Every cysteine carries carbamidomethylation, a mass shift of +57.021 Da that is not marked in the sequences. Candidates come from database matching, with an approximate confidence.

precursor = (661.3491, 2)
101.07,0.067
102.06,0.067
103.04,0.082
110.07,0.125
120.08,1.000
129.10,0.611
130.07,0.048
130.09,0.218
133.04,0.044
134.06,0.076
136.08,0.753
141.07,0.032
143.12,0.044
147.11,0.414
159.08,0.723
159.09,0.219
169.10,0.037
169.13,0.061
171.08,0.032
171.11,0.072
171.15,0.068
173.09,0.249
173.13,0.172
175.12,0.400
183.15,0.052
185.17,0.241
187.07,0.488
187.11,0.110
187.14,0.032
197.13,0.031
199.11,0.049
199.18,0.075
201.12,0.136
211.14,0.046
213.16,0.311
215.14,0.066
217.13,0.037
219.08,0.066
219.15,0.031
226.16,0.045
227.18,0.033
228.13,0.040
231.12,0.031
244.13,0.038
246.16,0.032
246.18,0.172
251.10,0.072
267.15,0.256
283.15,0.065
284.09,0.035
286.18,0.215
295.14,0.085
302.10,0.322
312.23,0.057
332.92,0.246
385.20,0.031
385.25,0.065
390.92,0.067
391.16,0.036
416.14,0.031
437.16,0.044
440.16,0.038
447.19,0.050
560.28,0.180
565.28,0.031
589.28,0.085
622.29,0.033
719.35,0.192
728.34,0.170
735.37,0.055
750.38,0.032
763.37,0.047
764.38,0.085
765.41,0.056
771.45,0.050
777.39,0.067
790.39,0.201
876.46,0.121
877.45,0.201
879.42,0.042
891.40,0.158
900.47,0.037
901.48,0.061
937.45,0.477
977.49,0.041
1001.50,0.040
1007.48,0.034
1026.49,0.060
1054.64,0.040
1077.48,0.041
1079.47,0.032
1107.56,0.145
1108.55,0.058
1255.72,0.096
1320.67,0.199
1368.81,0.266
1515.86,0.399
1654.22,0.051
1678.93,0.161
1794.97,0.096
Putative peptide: TALVFAGGIAMDR - 0.99
Modified residues: none
Formula: C58H96N16O17S
Calculated monoisotopic mass: 1320.6860 Da
Precursor mass error: -1.8 ppm
Share of listed intensity explained: 21%
Bonds covered: 6 of 12
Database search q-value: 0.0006
Protein's organism: Trypanosoma brucei
Order taken from the database: T1-A2, G7-D12
Fragment assignments:
175.12,y1
719.35,y7
790.39,y8
937.45,y9
173.09,b2
286.18,b3
385.25,b4
228.13,GGI internal
120.08,imm(F)

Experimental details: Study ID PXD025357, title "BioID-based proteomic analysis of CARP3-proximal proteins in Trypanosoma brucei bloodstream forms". The biological source of the sample is Trypanosoma brucei. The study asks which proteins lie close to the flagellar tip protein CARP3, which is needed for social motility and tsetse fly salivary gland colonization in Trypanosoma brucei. Recorded for this sample: material: cells; time: bloodstream form. The protease here was trypsin. The peptides were measured on Q Exactive. Where isotope peaks gave a fragment's charge, it was converted to its singly charged m/z.